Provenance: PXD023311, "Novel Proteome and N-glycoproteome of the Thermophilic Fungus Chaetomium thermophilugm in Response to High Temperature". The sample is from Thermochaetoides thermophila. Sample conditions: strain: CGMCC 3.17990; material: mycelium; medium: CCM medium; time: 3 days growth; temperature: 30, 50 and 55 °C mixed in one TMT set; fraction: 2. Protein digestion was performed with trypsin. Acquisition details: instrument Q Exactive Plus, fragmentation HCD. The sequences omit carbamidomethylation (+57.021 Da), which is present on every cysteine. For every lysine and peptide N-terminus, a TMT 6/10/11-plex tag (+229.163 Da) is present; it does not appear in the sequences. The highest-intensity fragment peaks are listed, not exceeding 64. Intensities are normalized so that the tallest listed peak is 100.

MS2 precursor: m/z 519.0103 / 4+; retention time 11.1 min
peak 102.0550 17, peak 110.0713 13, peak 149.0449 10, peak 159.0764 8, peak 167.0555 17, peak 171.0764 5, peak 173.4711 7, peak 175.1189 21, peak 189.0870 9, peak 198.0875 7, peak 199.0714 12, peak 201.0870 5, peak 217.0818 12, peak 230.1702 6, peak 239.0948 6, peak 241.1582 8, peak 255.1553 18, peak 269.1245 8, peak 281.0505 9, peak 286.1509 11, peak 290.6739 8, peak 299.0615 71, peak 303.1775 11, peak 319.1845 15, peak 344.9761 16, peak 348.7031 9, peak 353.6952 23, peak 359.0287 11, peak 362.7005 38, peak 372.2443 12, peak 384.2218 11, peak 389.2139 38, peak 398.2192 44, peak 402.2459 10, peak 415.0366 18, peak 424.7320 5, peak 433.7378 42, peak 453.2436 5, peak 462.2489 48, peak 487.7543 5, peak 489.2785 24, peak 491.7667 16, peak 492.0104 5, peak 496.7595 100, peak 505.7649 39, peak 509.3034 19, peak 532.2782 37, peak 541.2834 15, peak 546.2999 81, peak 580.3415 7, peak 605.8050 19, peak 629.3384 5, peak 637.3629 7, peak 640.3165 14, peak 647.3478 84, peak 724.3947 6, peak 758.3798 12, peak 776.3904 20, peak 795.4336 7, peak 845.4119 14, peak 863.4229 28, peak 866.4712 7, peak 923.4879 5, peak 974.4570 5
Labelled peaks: 175.12 y1, 303.18 y2, 402.25 y3, 489.28 y4, 546.30 y5, 647.35 y6, 776.39 y7, 863.42 y8, 372.24 b2, 509.30 b3, 255.16 b3++, 580.34 b4, 290.67 b4++, 637.36 b5, 319.18 b5++, 724.39 b6, 362.70 b6++, 795.43 b7, 398.22 b7++, 866.47 b8, 433.74 b8++, 923.49 b9, 462.25 b9++, 505.76 b10++, 541.28 b11++, 605.81 b12++, 286.15 y2-NH3, 629.34 y6-H2O, 758.38 y7-H2O, 845.41 y8-H2O, 974.46 y9-H2O, 353.70 b6-H2O++, 389.21 b7-H2O++, 424.73 b8-H2O++, 453.24 b9-H2O++, 496.76 b10-H2O++, 532.28 b11-H2O++, 640.32 b13-H2O++, 159.08 int. SA, 189.09 int. ES-CO, 199.07 int. ES-H2O, 201.09 int. AE, 217.08 int. ES, 102.06 immonium E, 110.07 immonium H, 230.17 whole tag
Putative peptide: AAHAGSAAGSAESETGSVQR (very strong, 99%)
Mods: only the fixed ones | Molecular formula: C80[13C]4H138N27[15N]O33 | Calculated monoisotopic mass: 2072.0086 Da | Intensity explained: 81% | From protein: Eukaryotic translation initiation factor 3 subunit A (TIF32, G0SHB1) | Protein positions: 524-543 | Order taken from the database: A1-A2